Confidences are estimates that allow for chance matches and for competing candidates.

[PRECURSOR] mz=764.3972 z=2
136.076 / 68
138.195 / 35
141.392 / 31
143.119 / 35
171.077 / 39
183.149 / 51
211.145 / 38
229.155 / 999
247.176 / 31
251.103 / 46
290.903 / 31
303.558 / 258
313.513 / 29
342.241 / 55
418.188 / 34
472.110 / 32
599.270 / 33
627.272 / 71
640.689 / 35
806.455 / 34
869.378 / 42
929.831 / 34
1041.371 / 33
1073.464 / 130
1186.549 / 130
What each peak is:
229.16: y2
342.24: y3
627.27: b6
869.38: b8
1073.46: b10
1186.55: b11
211.15: y2-H2O
Best match: DSLSSHNQFGILPL, probability 90%
Precursor mass error: +4.5 ppm | Share of listed intensity explained: 62% | From protein: Complement C3 (C3, A0A9L0RG95) | Location: 251-264 | Protein's organism: Equus caballus | Neutral mass: 1526.780 Da | Order not fixed by the main ion series: D1-H6, N7-Q8, F9-G10, P13-L14

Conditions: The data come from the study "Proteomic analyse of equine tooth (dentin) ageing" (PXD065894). Organism(s): Equus caballus. Experimental condition: material: dentin. The proteins had been digested by trypsin. Mass spectrometer: Q Exactive HF.